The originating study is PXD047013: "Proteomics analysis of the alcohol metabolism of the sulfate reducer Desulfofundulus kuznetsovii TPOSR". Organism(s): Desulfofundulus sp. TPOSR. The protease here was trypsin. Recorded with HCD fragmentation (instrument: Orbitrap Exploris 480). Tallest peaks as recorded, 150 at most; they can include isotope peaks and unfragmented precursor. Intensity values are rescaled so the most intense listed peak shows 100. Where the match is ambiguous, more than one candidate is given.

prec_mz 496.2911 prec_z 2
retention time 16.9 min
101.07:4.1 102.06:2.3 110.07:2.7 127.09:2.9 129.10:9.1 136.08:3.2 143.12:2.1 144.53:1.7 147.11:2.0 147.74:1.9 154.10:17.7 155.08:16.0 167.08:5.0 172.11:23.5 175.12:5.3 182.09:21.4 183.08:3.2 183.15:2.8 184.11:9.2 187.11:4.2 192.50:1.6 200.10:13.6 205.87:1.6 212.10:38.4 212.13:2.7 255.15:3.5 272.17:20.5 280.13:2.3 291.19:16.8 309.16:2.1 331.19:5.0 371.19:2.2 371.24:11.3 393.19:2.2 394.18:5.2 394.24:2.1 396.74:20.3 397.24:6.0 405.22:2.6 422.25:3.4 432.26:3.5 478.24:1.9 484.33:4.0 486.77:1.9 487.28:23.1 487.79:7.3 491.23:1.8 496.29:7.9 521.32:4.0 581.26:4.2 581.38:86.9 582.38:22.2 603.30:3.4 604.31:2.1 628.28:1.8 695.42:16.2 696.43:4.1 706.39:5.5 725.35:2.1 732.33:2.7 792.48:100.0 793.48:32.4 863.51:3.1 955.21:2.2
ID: QAPNPLVPR [99%]
Monoisotopic mass: 990.5611 Da
Precursor mass error: +6.6 ppm
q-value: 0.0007
From protein: Glutamate synthase (NADPH/NADH) small chain (SAMN02745219_02206, A0A1M6I5E3)
Protein positions: 398-406
Stretches of unproven order: none
Annotation: 101.07 a1 | 172.11 a2 | 175.12 y1 | 182.09 b2-H2O | 183.08 b2-NH3 | 184.11 internal PN-CO | 200.10 b2 | 212.10 internal PN | 255.15 y2-NH3 | 272.17 y2 | 280.13 b3-NH3 | 291.19 y5^2 | 309.16 internal PNP | 371.24 y3 | 393.19 b4-H2O | 394.18 b4-NH3 | 396.74 y7^2 | 397.24 y7^2 M+1 | 432.26 y8^2 | 484.33 y4 | 487.28 prec-H2O^2 | 487.79 prec-H2O^2 M+1 | 491.23 b5-NH3 | 496.29 prec^2 | 581.38 y5 | 582.38 y5 M+1 | 604.31 b6-NH3 | 695.42 y6 | 696.43 y6 M+1 | 792.48 y7 | 793.48 y7 M+1 | 863.51 y8